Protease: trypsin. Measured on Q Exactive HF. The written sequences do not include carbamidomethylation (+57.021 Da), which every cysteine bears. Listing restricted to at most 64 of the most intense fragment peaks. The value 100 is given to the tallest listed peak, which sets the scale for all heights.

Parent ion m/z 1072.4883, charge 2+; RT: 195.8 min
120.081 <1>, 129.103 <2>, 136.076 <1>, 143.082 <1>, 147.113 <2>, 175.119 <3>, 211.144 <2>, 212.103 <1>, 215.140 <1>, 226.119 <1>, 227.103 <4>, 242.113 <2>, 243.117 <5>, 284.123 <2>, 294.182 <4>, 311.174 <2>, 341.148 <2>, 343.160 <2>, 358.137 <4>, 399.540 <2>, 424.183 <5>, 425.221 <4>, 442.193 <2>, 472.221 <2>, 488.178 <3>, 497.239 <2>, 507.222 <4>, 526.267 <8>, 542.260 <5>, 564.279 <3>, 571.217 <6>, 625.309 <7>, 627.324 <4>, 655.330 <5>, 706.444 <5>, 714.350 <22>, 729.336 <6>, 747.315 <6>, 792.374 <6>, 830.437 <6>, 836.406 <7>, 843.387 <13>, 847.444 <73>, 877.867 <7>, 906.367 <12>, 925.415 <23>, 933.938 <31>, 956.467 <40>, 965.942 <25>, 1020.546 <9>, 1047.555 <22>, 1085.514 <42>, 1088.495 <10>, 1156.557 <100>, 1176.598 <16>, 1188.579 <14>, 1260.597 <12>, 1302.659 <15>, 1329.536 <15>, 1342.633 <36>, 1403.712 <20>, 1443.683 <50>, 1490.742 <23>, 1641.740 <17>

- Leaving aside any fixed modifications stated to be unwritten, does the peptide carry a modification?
  Yes, the peptide has oxidation on M8.

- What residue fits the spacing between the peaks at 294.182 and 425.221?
  Gap 131.039: methionine (M), residue mass 131.040.

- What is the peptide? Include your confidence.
  AAAPEGGM[Oxidation]TWAELESTTMFK [very high]

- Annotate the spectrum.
  1156.557: y10
1443.683: y12
1085.514: y9
956.467: y8
1342.633: y11
933.938: y17-CH4SO^2+
965.942: y17^2+
714.350: y6
843.387: y7
526.267: y4
425.221: y3
227.103: internal PE
627.324: y5
294.182: y2
488.178: internal PEGGM[Oxidation]
497.239: b6
341.148: internal PEGG
284.123: internal PEG
147.113: y1
129.103: y1-H2O
311.174: b4
143.082: b2
120.081: immonium F

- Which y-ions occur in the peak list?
  y1, y2, y3, y4, y5, y6, y7, y8, y9, y10, y11, y12 and y17.

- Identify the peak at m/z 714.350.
  The peak at m/z 714.350 is the ion y6, which here means the last 6 residues (STTMFK), charge 1+.

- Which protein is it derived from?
  Peroxiredoxin family protein/glutaredoxin,putative (BN1205_033835, A0A125YPC3, Toxoplasma gondii), residues 130 to 149.